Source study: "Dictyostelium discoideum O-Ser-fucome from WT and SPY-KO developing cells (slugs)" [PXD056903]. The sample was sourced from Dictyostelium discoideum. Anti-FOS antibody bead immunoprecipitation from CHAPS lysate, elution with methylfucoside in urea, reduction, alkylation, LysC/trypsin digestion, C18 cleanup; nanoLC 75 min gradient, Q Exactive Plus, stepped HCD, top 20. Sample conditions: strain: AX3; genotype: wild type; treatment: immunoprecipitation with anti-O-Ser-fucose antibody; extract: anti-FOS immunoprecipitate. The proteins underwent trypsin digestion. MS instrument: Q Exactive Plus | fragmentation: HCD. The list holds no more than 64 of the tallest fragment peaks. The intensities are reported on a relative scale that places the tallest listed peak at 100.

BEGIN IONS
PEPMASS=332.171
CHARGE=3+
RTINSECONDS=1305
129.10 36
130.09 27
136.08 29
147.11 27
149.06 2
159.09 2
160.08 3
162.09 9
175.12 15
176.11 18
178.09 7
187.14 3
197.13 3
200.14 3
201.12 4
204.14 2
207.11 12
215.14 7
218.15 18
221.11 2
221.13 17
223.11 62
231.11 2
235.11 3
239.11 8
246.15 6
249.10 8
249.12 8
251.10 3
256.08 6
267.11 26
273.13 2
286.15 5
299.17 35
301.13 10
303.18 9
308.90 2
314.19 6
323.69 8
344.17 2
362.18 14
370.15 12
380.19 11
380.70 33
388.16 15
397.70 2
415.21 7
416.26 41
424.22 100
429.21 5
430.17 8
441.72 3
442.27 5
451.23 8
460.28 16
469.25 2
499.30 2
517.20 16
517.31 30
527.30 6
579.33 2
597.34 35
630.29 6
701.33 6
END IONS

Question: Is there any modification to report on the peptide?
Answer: No, none.

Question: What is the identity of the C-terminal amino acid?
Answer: Lysine, written K.

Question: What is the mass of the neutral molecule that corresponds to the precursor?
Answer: Neutral mass = 3 × (m/z − 1.00728) = 993.491 Da.

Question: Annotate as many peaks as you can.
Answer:
y1 147.11
y2 218.15
y4 460.28
y5 597.34
y5^2 299.17
y6^2 380.70
y7^2 424.22
b2 235.11
y1-H2O 129.10
y1-NH3 130.09
y2-H2O 200.14
y2-NH3 201.12
y4-H2O 442.27
y5-H2O 579.33
y7-H2O^2 415.21
a2 207.11
internal SY-CO 223.11
internal HE-CO 239.11
internal HE-H2O 249.10
internal SY 251.10
internal HE 267.11
internal YH-CO 273.13
internal YH 301.13
internal HEI-H2O 362.18
internal SYH-H2O 370.15
internal HEI 380.19
internal SYH 388.16
internal YHE 430.17
internal HEIA 451.23
internal SYHE 517.20
imm. Y 136.08

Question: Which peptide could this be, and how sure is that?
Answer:
* FSYHEIAK [firm]

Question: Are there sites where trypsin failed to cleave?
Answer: No missed cleavages.

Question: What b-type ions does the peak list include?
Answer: b2.

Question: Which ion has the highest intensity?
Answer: You are looking at y7^2 at m/z 424.22, which corresponds to the last 7 residues (SYHEIAK), charge 2+.